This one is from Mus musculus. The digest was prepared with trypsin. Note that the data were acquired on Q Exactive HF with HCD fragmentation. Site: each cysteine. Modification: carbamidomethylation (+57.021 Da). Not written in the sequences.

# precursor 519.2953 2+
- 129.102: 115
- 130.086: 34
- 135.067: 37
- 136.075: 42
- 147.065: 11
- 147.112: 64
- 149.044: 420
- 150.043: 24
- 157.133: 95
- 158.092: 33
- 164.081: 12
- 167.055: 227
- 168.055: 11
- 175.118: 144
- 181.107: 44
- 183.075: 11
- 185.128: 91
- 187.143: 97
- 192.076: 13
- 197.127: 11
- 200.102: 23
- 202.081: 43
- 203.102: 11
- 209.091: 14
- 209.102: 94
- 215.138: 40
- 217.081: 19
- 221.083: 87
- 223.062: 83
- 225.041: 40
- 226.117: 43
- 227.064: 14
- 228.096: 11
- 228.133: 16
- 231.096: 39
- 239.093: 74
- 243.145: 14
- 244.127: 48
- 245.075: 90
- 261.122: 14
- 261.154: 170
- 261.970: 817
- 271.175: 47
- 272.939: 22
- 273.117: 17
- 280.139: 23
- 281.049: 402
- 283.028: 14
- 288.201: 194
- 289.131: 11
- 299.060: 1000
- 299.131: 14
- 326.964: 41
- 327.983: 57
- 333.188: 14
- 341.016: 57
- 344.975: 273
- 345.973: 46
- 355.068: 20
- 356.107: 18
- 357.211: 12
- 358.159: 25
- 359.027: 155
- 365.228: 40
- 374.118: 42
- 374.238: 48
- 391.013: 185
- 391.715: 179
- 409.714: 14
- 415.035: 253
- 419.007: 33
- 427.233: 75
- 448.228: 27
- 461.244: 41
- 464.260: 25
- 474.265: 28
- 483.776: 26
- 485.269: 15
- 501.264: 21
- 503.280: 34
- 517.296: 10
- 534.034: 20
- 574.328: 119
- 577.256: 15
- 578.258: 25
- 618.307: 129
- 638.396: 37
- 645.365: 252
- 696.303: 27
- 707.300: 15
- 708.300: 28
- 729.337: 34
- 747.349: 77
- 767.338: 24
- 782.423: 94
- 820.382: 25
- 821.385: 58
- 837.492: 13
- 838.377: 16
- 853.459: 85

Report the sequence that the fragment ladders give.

Neutral mass 1036.576 Da (precursor m/z 519.2953, 2+).

Beginning at water plus a proton (19.018), read the y ions from the C-terminus:
y1 175.118: +156.100 = R
y3 333.188: +158.070 = a gap that may be A + S, or G + T (this step gives no order)
y4 461.244: +128.056 = Q
y5 574.328: +113.084 = L/I
y6 645.365: +71.037 = A
y7 782.423: +137.058 = H
y8 853.459: +71.036 = A
From the final y ion to the whole peptide (MH+): 184.12 = a gap that may be A + L/I (this step gives no order)

b-ion ladder, read starting at the N-terminus, from a single proton (1.007):
b2 185.128: +184.121 = a gap that may be A + L/I (this step gives no order)
b(n) 464.260: +279.132 = a gap of unknown composition

Combined: [184.121]AHALQ[158.070]R. These steps give only the mass of each gap. Read L as L or I.

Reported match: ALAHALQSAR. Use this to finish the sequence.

Gap 184.121 -> AL (184.121)
Gap 158.070 -> SA (158.069)
Whole peptide: calculated 1036.578 Da, measured 1036.576.

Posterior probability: 0.99
Assigned peaks:
| m/z | ion |
|---|---|
| 175.12 | y1 |
| 333.19 | y3 |
| 461.24 | y4 |
| 574.33 | y5 |
| 645.37 | y6 |
| 782.42 | y7 |
| 391.72 | y7^2+ |
| 853.46 | y8 |
| 427.23 | y8^2+ |
| 483.78 | y9^2+ |
| 185.13 | b2 |
| 464.26 | b5 |
| 158.09 | y1-NH3 |
| 157.13 | a2 |